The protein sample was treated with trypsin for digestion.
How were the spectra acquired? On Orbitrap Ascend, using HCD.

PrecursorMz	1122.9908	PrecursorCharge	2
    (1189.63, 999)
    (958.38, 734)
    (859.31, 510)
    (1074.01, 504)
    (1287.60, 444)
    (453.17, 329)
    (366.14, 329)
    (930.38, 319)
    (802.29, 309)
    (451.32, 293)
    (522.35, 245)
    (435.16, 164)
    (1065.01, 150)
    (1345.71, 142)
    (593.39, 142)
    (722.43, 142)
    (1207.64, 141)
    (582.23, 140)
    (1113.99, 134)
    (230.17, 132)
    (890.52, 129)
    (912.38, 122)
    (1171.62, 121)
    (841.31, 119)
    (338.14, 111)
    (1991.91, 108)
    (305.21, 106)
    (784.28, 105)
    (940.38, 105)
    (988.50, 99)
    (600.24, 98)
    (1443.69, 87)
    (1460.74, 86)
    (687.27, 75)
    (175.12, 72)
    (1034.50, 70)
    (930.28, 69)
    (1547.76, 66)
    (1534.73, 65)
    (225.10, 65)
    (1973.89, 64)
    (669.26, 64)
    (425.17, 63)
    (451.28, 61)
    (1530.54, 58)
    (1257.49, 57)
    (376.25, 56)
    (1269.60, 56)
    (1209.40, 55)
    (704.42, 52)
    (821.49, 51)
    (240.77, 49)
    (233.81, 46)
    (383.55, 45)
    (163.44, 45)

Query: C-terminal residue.
Lysine, symbol K.

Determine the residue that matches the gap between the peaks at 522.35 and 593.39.
The step is 71.04; alanine (A) has residue mass 71.04 and matches it.

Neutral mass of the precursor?
That works out to 2243.967 Da: (m/z − 1.00728) × 2.

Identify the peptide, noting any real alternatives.
[Acetyl]-ADHSFSDGVPSDS[Phospho]VEAAK[TMTpro] (confidence 99%)

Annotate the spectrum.
1189.63 y9-H3PO4, 958.38 b9, 859.31 b8, 1074.01 p-H3PO4(2+), 1287.60 y9, 453.17 b4, 366.14 b3, 930.38 a9, 802.29 b7, 451.32 y1, 522.35 y2, 435.16 b4-H2O, 1345.71 y11-H3PO4, 593.39 y3, 722.43 y4, 582.23 b5-H2O, 1113.99 p-H2O(2+), 890.52 y6-H3PO4, 841.31 b8-H2O, 338.14 a3, 305.21 tag ion, 784.28 b7-H2O, 940.38 b9-H2O, 988.50 y6, 600.24 b5, 1443.69 y11, 1460.74 y12-H3PO4, 687.27 b6, 1547.76 y13-H3PO4, 225.10 internal HS, 669.26 b6-H2O, 425.17 a4, 1257.49 b12, 1269.60 y9-H2O, 704.42 y4-H2O, 821.49 y5

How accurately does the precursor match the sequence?
The error is -10.6 ppm relative to the theoretical m/z of 1123.0027.